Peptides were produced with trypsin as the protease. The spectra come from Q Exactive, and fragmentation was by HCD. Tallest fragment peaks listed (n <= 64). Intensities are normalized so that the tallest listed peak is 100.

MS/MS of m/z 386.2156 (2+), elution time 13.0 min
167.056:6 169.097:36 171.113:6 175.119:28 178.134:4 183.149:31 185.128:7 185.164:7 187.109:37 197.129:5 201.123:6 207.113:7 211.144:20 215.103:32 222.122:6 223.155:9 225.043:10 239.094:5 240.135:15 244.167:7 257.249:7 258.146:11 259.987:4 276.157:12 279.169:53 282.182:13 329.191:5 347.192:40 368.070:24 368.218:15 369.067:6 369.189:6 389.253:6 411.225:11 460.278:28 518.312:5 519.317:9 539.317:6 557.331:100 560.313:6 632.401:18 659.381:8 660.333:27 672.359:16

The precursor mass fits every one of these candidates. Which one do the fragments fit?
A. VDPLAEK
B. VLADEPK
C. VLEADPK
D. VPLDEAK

VDPLAEK, choice A. Compare the matched b and y ions: 7 for A, 2 for B, 2 for C and 3 for D.

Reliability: 98%
Identified fragments: 557.331 is y5; 279.169 is y5(2+); 347.192 is y3; 187.109 is a2; 215.103 is b2; 183.149 is PL-CO internal; 460.278 is y4; 211.144 is PL internal; 672.359 is y6; 282.182 is PLA internal; 276.157 is y2; 411.225 is PLAE internal; 258.146 is y2-H2O; 185.128 is LA internal; 539.317 is y5-H2O